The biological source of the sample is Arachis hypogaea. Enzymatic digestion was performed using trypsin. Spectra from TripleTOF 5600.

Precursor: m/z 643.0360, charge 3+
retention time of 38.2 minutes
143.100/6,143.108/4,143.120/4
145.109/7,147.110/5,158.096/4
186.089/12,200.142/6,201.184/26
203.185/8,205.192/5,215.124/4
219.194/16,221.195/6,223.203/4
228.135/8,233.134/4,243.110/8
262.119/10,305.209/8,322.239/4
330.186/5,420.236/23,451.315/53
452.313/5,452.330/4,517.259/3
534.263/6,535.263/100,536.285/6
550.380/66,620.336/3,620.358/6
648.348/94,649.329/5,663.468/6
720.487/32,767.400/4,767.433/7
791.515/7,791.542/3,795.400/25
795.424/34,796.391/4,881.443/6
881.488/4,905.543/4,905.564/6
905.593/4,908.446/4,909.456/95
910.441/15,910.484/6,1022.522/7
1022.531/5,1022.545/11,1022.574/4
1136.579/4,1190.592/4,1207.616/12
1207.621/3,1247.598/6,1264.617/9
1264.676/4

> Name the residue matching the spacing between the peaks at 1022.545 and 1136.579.
The residue matching the gap of 114.034 is asparagine (N), residue mass 114.043.

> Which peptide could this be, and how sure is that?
{"[iTRAQ8plex]-DDLFNINAGIVK[iTRAQ8plex]": "99%"}

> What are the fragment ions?
- y1, 451.315
- y2, 550.380
- y3, 663.468
- y4, 720.487
- y5, 791.515
- y6, 905.564
- b1, 420.236
- b2, 535.263
- b3, 648.348
- b4, 795.424
- b5, 909.456
- b6, 1022.545
- b7, 1136.579
- b8, 1207.621
- b2-H2O, 517.259
- b8-NH3, 1190.592
- b9-NH3, 1247.598
- a3, 620.358
- int. NI, 228.135
- int. FN, 262.119
- cleaved tag, 305.209

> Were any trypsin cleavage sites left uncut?
Missed sites: 0.

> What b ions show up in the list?
b1, b2, b3, b4, b5, b6, b7 and b8.

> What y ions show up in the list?
y1, y2, y3, y4, y5 and y6.